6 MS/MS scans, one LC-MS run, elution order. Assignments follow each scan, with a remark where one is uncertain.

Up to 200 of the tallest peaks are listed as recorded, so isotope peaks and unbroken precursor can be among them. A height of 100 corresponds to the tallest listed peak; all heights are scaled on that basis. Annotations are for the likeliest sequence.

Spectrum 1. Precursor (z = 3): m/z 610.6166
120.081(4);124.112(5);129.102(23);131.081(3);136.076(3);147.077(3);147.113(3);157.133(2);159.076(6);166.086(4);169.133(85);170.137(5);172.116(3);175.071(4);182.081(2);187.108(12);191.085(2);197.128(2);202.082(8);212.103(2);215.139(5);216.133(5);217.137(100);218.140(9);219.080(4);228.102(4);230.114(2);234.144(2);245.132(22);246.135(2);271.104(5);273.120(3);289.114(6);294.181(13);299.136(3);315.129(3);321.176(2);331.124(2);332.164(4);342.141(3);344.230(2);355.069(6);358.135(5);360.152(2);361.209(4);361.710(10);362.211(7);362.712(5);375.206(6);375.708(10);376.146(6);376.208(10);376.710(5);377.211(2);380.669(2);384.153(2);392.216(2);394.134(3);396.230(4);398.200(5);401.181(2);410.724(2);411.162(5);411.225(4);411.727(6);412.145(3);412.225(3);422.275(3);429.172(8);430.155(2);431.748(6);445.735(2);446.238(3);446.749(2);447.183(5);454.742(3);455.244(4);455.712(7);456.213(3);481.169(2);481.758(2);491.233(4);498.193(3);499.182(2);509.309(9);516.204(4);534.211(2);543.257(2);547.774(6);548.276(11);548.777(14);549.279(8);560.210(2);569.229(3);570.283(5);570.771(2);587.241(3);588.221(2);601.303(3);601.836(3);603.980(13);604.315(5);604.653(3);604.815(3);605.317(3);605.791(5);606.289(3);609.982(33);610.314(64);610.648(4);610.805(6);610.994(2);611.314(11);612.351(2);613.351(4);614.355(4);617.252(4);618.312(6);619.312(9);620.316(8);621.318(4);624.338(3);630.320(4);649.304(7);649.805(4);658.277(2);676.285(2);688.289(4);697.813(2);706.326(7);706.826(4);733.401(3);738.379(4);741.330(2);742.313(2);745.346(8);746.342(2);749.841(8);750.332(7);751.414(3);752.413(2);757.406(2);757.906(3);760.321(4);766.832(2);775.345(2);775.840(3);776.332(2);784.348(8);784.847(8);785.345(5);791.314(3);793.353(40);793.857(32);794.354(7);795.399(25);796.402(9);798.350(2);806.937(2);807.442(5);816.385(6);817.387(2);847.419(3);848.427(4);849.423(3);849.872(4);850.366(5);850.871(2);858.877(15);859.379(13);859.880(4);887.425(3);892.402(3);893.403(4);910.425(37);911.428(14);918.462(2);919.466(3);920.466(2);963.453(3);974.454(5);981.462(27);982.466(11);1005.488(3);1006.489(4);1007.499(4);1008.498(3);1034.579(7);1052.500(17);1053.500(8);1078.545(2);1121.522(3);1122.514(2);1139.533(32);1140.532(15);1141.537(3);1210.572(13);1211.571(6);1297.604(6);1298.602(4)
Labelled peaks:
- 166.086: y1
- 294.181: y2
- 422.275: y3
- 509.309: y4
- 624.338: y5
- 738.379: y6
- 795.399: y7
- 398.200: y7^2
- 910.425: y8
- 455.712: y8^2
- 981.462: y9
- 491.233: y9^2
- 1052.500: y10
- 1139.533: y11
- 1210.572: y12
- 605.791: y12^2
- 1297.604: y13
- 649.304: y13^2
- 706.326: y14^2
- 749.841: y15^2
- 793.353: y16^2
- 858.877: y17^2
- 245.132: b2
- 332.164: b3
- 893.403: y8-NH3
- 963.453: y9-H2O
- 1121.522: y11-H2O
- 697.813: y14-NH3^2
- 741.330: y15-NH3^2
- 784.348: y16-H2O^2
- 849.872: y17-H2O^2
- 401.181: b4-H2O
- 217.137: a2
- 131.081: int(SA-CO)
- 147.077: int(SS-CO)
- 159.076: int(SA)
- 175.071: int(SS)
- 191.085: int(MS-CO)
- 202.082: int(SN)
- 212.103: int(ASA-H2O)
- 216.133: int(SK)
- 219.080: int(MS)
- 230.114: int(ASA)
- 271.104: int(SSN-H2O)
- 273.120: int(NSA)
- 289.114: int(SSN)
- 315.129: int(AAN(+0.98)G)
- 344.230: int(SKK)
- 358.135: int(AN(+0.98)GN)
- 360.152: int(SNSA)
- 376.146: int(SSNS)
- 120.081: immonium F
- 218.140: a2 isotope
- 246.135: b2 isotope
- 456.213: y8^2 isotope
- 606.289: y12^2 isotope
- 649.805: y13^2 isotope
- 706.826: y14^2 isotope
- 784.847: y16-H2O^2 isotope
- 785.345: y16-H2O^2 2nd isotope
- 793.857: y16^2 isotope
- 794.354: y16^2 2nd isotope
- 796.402: y7 isotope
- 850.366: y17-H2O^2 isotope
- 850.871: y17-H2O^2 2nd isotope
- 859.379: y17^2 isotope
- 859.880: y17^2 2nd isotope
- 911.428: y8 isotope
- 982.466: y9 isotope
- 1053.500: y10 isotope
- 1140.532: y11 isotope
- 1141.537: y11 2nd isotope
- 1211.571: y12 isotope
- 1298.602: y13 isotope
Proposed peptide: IMSSNSASAAN(+0.98)GNDSKKF
Assignment confidence: very high
Molecular formula: C74H120N22O30S
Precursor mass error: +1.0 ppm
Protein's organism: Homo sapiens
Order not fixed by the main ion series: none

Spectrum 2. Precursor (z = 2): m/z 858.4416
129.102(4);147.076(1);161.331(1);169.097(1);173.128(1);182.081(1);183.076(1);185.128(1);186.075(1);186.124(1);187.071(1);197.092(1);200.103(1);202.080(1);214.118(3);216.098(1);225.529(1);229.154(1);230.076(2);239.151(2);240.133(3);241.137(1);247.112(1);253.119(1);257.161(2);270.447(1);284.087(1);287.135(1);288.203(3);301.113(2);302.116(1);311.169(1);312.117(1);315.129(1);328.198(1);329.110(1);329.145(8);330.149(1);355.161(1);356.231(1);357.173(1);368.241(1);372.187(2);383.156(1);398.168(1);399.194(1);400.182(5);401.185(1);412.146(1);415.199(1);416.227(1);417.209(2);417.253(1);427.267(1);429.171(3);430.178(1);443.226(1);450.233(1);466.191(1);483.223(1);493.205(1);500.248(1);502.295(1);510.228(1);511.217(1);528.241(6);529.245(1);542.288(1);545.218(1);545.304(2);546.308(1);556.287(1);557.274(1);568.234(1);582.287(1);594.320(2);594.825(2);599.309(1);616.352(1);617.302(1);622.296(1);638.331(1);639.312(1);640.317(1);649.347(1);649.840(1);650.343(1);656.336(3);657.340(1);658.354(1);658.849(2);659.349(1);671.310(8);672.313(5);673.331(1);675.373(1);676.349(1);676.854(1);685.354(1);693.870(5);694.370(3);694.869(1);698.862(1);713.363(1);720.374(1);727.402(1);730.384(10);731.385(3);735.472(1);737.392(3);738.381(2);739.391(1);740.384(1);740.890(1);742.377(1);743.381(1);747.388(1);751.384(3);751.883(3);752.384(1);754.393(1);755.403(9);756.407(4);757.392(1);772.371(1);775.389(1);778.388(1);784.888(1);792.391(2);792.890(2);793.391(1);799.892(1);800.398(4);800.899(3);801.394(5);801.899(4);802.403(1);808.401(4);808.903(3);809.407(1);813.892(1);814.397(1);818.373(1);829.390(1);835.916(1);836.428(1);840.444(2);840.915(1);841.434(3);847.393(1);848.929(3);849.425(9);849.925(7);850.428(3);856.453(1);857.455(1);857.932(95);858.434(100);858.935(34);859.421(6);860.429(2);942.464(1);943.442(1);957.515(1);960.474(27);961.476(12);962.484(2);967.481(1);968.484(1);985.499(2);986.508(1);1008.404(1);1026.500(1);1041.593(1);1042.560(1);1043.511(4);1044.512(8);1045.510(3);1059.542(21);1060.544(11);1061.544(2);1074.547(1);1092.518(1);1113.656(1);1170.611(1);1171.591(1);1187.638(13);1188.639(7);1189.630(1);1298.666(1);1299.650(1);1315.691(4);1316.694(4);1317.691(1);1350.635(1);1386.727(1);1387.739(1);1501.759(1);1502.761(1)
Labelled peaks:
- 288.203: y2
- 545.304: y4
- 730.384: y6
- 960.474: y8
- 1059.542: y9
- 1187.638: y10
- 594.320: y10^2
- 1315.691: y11
- 658.354: y11^2
- 1386.727: y12
- 693.870: y12^2
- 1501.759: y13
- 751.384: y13^2
- 808.401: y14^2
- 214.118: b2
- 329.145: b3
- 400.182: b4
- 528.241: b5
- 656.336: b6
- 755.403: b7
- 856.453: b8
- 985.499: b9
- 792.391: b14^2
- 713.363: y6-NH3
- 942.464: y8-H2O
- 943.442: y8-NH3
- 1170.611: y10-NH3
- 1298.666: y11-NH3
- 649.347: y11-H2O^2
- 649.840: y11-NH3^2
- 685.354: y12-NH3^2
- 742.377: y13-H2O^2
- 799.892: y14-NH3^2
- 197.092: b2-NH3
- 312.117: b3-NH3
- 383.156: b4-NH3
- 510.228: b5-H2O
- 511.217: b5-NH3
- 638.331: b6-H2O
- 639.312: b6-NH3
- 737.392: b7-H2O
- 738.381: b7-NH3
- 967.481: b9-H2O
- 186.124: a2
- 372.187: a4
- 500.248: a5
- 848.929: prec-H2O^2
- 849.425: prec-NH3^2
- 187.071: int(DA)
- 200.103: int(AQ)
- 202.080: int(ND-CO)
- 230.076: int(ND)
- 257.161: int(QK)
- 301.113: int(NDA)
- 315.129: int(DAQ)
- 328.198: int(AQK)
- 356.231: int(QKV)
- 427.267: int(AQKV)
- 429.171: int(NDAQ)
- 443.226: int(DAQK)
- 302.116: int(NDA) isotope
- 330.149: b3 isotope
- 401.185: b4 isotope
- 430.178: int(NDAQ) isotope
- 529.245: b5 isotope
- 546.308: y4 isotope
- 594.825: y10^2 isotope
- 640.317: b6-NH3 isotope
- 650.343: y11-NH3^2 isotope
- 657.340: b6 isotope
- 694.370: y12^2 isotope
- 694.869: y12^2 2nd isotope
- 731.385: y6 isotope
- 739.391: b7-NH3 isotope
- 751.883: y13^2 isotope
- 752.384: y13^2 2nd isotope
- 756.407: b7 isotope
- 792.890: b14^2 isotope
- 793.391: b14^2 2nd isotope
- 800.398: y14-NH3^2 isotope
- 800.899: y14-NH3^2 2nd isotope
- 808.903: y14^2 isotope
- 809.407: y14^2 2nd isotope
- 849.925: prec-NH3^2 isotope
- 850.428: prec-NH3^2 2nd isotope
- 857.455: b8 isotope
- 961.476: y8 isotope
- 962.484: y8 2nd isotope
- 968.484: b9-H2O isotope
- 986.508: b9 isotope
- 1060.544: y9 isotope
- 1061.544: y9 2nd isotope
- 1188.639: y10 isotope
- 1316.694: y11 isotope
- 1317.691: y11 2nd isotope
- 1387.739: y12 isotope
- 1502.761: y13 isotope
Proposed peptide: VNDAQKVTEGQQERL as its M+1 isotope
Assignment confidence: very high
Molecular formula: C70H119N23O27
Protein's organism: Homo sapiens
Order not fixed by the main ion series: G10-Q11, Q12-E13

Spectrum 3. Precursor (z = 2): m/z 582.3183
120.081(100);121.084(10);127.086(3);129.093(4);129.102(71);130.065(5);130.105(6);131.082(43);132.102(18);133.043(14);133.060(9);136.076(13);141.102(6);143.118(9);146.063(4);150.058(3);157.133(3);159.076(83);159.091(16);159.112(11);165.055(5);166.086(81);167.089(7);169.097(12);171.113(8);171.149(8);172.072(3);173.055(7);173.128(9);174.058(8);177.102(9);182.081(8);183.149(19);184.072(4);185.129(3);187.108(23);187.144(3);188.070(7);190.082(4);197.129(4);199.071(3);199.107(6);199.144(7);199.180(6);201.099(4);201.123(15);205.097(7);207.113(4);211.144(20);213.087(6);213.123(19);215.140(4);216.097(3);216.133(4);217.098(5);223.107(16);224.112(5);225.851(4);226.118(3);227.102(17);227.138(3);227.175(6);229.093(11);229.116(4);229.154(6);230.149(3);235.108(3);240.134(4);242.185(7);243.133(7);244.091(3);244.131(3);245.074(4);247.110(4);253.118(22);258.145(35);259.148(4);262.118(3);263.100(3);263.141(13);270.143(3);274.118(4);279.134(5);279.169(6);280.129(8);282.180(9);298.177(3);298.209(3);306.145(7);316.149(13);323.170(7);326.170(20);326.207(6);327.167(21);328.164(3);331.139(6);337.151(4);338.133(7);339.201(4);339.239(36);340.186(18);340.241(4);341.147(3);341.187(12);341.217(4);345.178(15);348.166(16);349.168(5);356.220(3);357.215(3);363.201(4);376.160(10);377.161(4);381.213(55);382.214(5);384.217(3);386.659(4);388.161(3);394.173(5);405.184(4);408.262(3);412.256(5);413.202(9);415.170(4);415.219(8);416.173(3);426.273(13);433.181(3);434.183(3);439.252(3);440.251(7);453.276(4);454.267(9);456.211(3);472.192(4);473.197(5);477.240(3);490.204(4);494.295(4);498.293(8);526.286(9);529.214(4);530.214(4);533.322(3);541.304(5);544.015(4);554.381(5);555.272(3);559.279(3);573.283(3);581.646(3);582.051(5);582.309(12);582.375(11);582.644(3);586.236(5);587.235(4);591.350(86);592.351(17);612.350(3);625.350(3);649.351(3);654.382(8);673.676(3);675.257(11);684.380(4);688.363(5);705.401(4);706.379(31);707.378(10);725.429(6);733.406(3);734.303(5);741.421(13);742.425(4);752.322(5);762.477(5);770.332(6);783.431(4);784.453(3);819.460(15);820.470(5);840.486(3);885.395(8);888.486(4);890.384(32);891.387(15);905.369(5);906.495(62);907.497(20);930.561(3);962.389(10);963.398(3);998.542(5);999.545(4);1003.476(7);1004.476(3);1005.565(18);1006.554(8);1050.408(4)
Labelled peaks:
- 166.086: y1
- 253.118: y2
- 381.213: y3
- 494.295: y4
- 591.350: y5
- 706.379: y6
- 819.460: y7
- 906.495: y8
- 1005.565: y9
- 159.076: b2
- 258.145: b3
- 345.178: b4
- 573.283: b6
- 783.431: b8
- 998.542: b10
- 235.108: y2-H2O
- 363.201: y3-H2O
- 688.363: y6-H2O
- 888.486: y8-H2O
- 240.134: b3-H2O
- 327.167: b4-H2O
- 440.251: b5-H2O
- 555.272: b6-H2O
- 131.082: a2
- 230.149: a3
- 143.118: int(AV-CO)
- 159.112: int(VS-CO)
- 169.097: int(VS-H2O)
- 171.113: int(AV)
- 173.128: int(SL-CO)
- 183.149: int(PI-CO)
- 187.108: int(VS)
- 201.123: int(SL)
- 211.144: int(PI)
- 213.087: int(DP)
- 216.133: int(KS)
- 242.185: int(IK)
- 316.149: int(SLD)
- 326.170: int(LDP)
- 339.239: int(PIK)
- 413.202: int(SLDP)
- 415.219: int(VSLD)
- 426.273: int(PIKS)
- 439.252: int(LDPI)
- 454.267: int(DPIK)
- 120.081: immonium F
- 121.084: immonium F isotope
- 167.089: y1 isotope
- 259.148: b3 isotope
- 340.241: int(PIK) isotope
- 382.214: y3 isotope
- 592.351: y5 isotope
- 707.378: y6 isotope
- 820.470: y7 isotope
- 907.497: y8 isotope
- 999.545: b10 isotope
Proposed peptide: SAVSLDPIKSF
Assignment confidence: very high
Molecular formula: C53H86N12O17
Precursor mass error: -1.2 ppm
Protein's organism: Homo sapiens
Termini: one end was not made by the enzyme
Order not fixed by the main ion series: S1-A2

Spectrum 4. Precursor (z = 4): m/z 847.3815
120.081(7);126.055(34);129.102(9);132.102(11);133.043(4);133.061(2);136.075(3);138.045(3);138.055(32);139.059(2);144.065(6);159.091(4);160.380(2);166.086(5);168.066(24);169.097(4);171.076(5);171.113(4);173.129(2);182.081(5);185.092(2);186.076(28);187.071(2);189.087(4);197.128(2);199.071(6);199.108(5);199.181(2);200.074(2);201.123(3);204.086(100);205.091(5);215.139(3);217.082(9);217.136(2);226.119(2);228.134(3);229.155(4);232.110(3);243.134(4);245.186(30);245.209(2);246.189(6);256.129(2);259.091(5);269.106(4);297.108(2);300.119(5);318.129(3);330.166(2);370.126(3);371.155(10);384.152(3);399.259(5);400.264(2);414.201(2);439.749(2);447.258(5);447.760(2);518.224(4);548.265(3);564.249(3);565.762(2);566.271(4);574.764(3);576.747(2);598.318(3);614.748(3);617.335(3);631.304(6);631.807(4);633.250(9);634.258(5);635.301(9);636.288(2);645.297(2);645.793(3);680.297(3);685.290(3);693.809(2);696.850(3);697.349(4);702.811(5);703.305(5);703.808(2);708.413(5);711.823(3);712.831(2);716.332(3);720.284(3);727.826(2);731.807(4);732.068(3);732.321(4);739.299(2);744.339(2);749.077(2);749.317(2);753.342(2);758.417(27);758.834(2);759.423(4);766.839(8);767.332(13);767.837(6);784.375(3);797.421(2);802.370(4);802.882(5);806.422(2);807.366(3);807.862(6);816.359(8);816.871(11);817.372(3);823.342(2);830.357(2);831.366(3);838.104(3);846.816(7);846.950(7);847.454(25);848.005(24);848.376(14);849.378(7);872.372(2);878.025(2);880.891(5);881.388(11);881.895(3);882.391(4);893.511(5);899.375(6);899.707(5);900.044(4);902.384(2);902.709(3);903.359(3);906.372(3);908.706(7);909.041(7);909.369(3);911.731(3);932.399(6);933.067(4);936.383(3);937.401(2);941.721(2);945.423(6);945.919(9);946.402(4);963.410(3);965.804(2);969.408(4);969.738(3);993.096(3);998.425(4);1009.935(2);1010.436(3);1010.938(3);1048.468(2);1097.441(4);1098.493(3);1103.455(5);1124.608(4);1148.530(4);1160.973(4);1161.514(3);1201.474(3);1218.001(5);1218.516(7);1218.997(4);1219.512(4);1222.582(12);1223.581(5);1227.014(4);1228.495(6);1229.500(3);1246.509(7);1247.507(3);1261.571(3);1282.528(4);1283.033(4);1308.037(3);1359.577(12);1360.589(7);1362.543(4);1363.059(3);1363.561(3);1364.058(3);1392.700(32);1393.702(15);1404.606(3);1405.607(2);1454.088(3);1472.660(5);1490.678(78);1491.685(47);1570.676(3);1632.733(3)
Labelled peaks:
- 132.102: y1
- 245.186: y2
- 1048.468: y18^2
- 199.108: b2
- 256.129: b3
- 371.155: b4
- 518.224: b5
- 633.250: b6
- 720.284: b7
- 945.423: b9
- 645.297: b12^2
- 1404.606: b13
- 702.811: b13^2
- 767.332: b14^2
- 1632.733: b15
- 816.871: b15^2
- 881.388: b16^2
- 945.919: b17^2
- 1103.455: b20^2
- 1160.973: b21^2
- 1282.528: b23^2
- 1362.543: b24^2
- 908.706: b24^3
- 941.721: b25^3
- 645.793: y11-H2O^2
- 830.357: b8-H2O
- 831.366: b8-NH3
- 636.288: b12-H2O^2
- 693.809: b13-H2O^2
- 807.862: b15-H2O^2
- 872.372: b16-H2O^2
- 937.401: b17-NH3^2
- 1454.088: b26-NH3^2
- 171.113: a2
- 228.134: a3
- 300.119: int(TSE-H2O)
- 318.129: int(TSE)
- 330.166: int(SEL)
- 120.081: immonium F
- 133.043: immonium C(cam)
- 159.091: immonium W
- 246.189: y2 isotope
- 634.258: b6 isotope
- 767.837: b14^2 isotope
- 817.372: b15^2 isotope
- 881.895: b16^2 isotope
- 882.391: b16^2 2nd isotope
- 909.041: b24^3 isotope
- 909.369: b24^3 2nd isotope
- 1283.033: b23^2 isotope
- 1405.607: b13 isotope
Proposed peptide: PTGDFDSKPSWADQ(+0.98)VEEEGEDDKC(+57.02)VTSELL as its M+2 isotope
Assignment confidence: low
Other possibilities: PTGDFDSKPSWADQVEEEGEDDKC(+57.02)VTSELL as its M+3 isotope - very low
Protein's organism: Homo sapiens

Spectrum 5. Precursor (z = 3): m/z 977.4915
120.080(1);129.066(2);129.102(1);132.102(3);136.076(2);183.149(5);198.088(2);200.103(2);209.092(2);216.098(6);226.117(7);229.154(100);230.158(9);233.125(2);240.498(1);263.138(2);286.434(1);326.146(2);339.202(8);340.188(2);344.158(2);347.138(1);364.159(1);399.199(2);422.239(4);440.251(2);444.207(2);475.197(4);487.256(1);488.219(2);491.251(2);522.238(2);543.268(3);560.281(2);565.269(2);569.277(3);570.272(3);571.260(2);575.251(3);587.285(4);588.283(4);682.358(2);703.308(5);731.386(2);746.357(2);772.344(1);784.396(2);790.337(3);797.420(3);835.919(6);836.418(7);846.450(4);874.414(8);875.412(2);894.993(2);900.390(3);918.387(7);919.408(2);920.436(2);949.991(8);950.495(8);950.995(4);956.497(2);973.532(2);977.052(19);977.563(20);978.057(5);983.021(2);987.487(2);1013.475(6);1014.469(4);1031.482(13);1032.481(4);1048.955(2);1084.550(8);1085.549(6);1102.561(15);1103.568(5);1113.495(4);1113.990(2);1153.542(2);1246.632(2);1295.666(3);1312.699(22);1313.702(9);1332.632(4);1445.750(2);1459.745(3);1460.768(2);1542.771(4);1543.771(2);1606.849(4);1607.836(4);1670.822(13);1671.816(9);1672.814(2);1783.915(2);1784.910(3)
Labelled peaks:
- 132.102: y1
- 229.154: y2
- 1102.561: y10
- 1312.699: y12
- 1459.745: y13
- 949.991: y17^2
- 129.066: b2
- 216.098: b3
- 344.158: b4
- 475.197: b5
- 588.283: b6
- 703.308: b7
- 790.337: b8
- 1031.482: b10
- 339.202: y3-H2O
- 340.188: y3-NH3
- 1084.550: y10-H2O
- 543.268: y10-NH3^2
- 1295.666: y12-NH3
- 1542.771: y14-H2O
- 1783.915: y16-H2O
- 198.088: b3-H2O
- 326.146: b4-H2O
- 570.272: b6-H2O
- 900.390: b9-H2O
- 1013.475: b10-H2O
- 560.281: a6
- 226.117: int(PQ)
- 347.138: int(SQM)
- 440.251: int(PQLT)
- 444.207: int(LDSQ)
- 488.219: int(QMLD)
- 587.285: int(PQLTM(+15.99))
- 136.076: immonium Y
- 230.158: y2 isotope
- 950.495: y17^2 isotope
- 950.995: y17^2 2nd isotope
- 1014.469: b10-H2O isotope
- 1032.481: b10 isotope
- 1085.549: y10-H2O isotope
- 1103.568: y10 isotope
- 1313.702: y12 isotope
- 1543.771: y14-H2O isotope
- 1784.910: y16-H2O isotope
Proposed peptide: GASQMLDSQLPQLTM(+15.99)PLPRYGSGQQPL as its M+1 isotope
Assignment confidence: very high
Molecular formula: C126H205N35O41S2
Protein's organism: Homo sapiens
Order not fixed by the main ion series: G1-A2, Q9-L10, P11-T14, P16-L17, P18-Q25

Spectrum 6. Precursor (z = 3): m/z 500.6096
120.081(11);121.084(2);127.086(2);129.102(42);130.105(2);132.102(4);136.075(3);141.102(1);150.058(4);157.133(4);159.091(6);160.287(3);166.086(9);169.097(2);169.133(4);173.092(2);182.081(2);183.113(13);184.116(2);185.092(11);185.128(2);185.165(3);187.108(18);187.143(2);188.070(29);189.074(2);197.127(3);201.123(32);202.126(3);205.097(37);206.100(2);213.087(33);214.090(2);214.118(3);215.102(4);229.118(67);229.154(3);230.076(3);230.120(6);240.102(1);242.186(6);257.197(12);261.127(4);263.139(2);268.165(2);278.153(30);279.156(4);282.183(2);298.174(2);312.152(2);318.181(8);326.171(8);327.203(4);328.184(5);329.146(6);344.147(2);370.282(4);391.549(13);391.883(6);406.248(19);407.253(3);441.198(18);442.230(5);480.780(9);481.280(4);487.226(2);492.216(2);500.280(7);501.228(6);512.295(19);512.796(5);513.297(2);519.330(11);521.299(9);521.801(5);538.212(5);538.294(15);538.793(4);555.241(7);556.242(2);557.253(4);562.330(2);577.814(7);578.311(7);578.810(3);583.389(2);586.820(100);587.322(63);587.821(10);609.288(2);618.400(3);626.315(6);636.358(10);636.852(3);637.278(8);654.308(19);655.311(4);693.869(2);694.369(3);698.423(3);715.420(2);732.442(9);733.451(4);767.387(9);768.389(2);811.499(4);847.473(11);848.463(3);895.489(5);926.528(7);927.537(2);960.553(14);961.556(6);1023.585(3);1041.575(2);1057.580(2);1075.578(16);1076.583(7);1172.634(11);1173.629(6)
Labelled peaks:
- 150.058: y1
- 278.153: y2
- 406.248: y3
- 519.330: y4
- 618.400: y5
- 732.442: y6
- 847.473: y7
- 960.553: y8
- 480.780: y8^2
- 1075.578: y9
- 538.294: y9^2
- 1172.634: y10
- 586.820: y10^2
- 391.549: y10^3
- 636.358: y11^2
- 693.869: y12^2
- 229.118: b2
- 328.184: b3
- 261.127: y2-NH3
- 715.420: y6-NH3
- 577.814: y10-H2O^2
- 578.311: y10-NH3^2
- 201.123: a2
- 169.133: int(VP-CO)
- 185.092: int(PD-CO)
- 187.108: int(DV-CO)
- 197.127: int(VP)
- 213.087: int(PD)
- 214.118: int(NV)
- 215.102: int(DV)
- 230.076: int(DN)
- 242.186: int(IK)
- 257.197: int(KK)
- 326.171: int(PDL)
- 327.203: int(NVI)
- 329.146: int(DNV)
- 344.147: int(DLD)
- 370.282: int(IKK)
- 441.198: int(PDLD)
- 442.230: int(LDNV)
- 555.241: int(PDLDN)
- 654.308: int(PDLDNV)
- 202.126: a2 isotope
- 214.090: int(PD) isotope
- 230.120: b2 isotope
- 279.156: y2 isotope
- 391.883: y10^3 isotope
- 407.253: y3 isotope
- 481.280: y8^2 isotope
- 538.793: y9^2 isotope
- 556.242: int(PDLDN) isotope
- 578.810: y10-NH3^2 isotope
- 587.322: y10^2 isotope
- 587.821: y10^2 2nd isotope
- 655.311: int(PDLDNV) isotope
- 733.451: y6 isotope
- 961.556: y8 isotope
- 1076.583: y9 isotope
- 1173.629: y10 isotope
Proposed peptide: LDVPDLDNVIKKM
Assignment confidence: very high
Molecular formula: C66H114N16O21S
Precursor mass error: +0.3 ppm
Protein's organism: Homo sapiens
Termini: one end was not made by the enzyme
Order not fixed by the main ion series: none

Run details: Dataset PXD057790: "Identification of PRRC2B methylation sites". Taxon: Homo sapiens. Recorded for this sample: strain: HEK 293T; extract: chymotrypsin digest. Enzyme: chymotrypsin. The instrument in this experiment was Q Exactive; ions were fragmented by HCD.